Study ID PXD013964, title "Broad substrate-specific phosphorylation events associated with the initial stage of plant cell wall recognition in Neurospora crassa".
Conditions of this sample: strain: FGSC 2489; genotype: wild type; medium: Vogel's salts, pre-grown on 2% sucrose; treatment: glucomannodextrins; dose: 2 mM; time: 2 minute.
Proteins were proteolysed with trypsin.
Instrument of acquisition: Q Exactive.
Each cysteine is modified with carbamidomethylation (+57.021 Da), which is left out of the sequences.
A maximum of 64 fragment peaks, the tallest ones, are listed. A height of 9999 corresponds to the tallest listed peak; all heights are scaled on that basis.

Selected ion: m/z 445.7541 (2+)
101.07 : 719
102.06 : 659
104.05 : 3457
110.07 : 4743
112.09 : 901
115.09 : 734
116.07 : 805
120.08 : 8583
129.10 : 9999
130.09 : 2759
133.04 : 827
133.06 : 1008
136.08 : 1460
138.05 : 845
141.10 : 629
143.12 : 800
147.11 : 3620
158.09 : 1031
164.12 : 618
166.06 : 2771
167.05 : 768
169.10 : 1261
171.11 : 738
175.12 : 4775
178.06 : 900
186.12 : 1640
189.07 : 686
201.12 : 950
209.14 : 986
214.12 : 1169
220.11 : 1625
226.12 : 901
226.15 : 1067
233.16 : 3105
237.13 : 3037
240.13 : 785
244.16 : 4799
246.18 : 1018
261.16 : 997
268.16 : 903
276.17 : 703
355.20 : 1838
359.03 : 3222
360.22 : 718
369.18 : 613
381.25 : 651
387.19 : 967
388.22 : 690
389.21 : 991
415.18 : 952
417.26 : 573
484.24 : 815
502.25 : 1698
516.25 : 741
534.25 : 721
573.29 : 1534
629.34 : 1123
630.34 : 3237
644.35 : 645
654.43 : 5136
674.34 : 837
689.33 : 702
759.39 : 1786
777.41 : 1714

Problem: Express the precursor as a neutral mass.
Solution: (m/z − 1.00728) × 2 = 889.494 Da.

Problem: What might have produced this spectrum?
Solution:
- LFKEEPK [99%]

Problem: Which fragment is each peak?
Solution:
- y1-H2O, 129.10
- imm(F), 120.08
- y2, 244.16
- y1, 147.11
- y5, 630.34
- a2, 233.16
- y1-NH3, 130.09
- y3-H2O, 355.20
- y6-H2O, 759.39
- y6, 777.41
- y4, 502.25
- y2-H2O, 226.15
- b2, 261.16
- y6 2+, 389.21
- KEE internal, 387.19
- y4-H2O, 484.24
- FKEE internal, 534.25
- imm(E), 102.06